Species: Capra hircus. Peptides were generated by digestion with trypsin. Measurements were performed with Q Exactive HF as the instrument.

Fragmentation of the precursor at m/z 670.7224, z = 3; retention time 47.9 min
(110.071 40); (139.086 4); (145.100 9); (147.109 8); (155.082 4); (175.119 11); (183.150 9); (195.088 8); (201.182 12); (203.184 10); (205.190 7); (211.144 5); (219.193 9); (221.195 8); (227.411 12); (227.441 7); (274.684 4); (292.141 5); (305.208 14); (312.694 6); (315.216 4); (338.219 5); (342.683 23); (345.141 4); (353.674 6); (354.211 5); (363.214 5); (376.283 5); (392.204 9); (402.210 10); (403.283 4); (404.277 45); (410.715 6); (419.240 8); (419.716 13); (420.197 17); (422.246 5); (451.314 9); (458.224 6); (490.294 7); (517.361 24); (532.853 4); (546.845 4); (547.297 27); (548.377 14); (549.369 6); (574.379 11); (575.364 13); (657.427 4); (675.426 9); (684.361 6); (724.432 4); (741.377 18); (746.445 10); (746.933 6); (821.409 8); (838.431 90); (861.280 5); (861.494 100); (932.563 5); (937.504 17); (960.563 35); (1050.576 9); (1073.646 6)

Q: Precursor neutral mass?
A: Result 2009.145 Da; calc: (m/z − 1.00728) × 3.

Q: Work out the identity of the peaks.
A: 175.119 = y1 +R | 419.240 = y3 +PF | 547.297 = y5 +GA | 684.361 = y6 +H | 342.683 = y6++ | 741.377 = y7 +G | 838.431 = y8 +P | 419.716 = y8++ | 937.504 = y9 +V | 1050.576 = y10 +I | 404.277 = b1 +[iTRAQ8plex]-V | 517.361 = b2 +L | 574.379 = b3 +G | 675.426 = b4 +T | 861.494 = b6 +AD | 960.563 = b7 +V | 1073.646 = b8 +I | 402.210 = y3-NH3 | 821.409 = y8-NH3 | 657.427 = b4-H2O | 376.283 = a1 | 932.563 = a7 | 155.082 = int(PG) | 195.088 = int(GH) | 292.141 = int(PGH) | 345.141 = int(GTAD) | 420.197 = int(PGHGA) | 110.071 = imm H

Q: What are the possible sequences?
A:
#1 [iTRAQ8plex]-VLGTADVIVPGHGAPFR, probability 90%

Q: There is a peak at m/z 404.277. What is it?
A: Peak at m/z 404.277, assigned b1: the first residue (V), charge 1+.